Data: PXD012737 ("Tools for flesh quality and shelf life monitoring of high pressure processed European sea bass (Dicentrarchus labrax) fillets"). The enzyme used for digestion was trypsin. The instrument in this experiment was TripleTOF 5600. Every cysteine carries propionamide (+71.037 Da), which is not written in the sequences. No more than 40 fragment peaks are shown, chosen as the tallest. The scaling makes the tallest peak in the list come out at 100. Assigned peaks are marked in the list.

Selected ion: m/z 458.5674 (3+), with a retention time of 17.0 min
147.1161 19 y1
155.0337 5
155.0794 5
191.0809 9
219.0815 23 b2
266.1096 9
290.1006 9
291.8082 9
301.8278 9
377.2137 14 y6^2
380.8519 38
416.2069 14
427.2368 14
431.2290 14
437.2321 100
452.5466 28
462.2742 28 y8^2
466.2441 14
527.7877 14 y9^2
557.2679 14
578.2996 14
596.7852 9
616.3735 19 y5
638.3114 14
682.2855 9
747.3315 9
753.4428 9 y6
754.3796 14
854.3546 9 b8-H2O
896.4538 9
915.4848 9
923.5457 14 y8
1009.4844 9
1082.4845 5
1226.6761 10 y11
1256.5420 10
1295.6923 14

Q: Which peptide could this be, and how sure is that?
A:
1. M[Oxidation]ATMGIHNEILK	0.98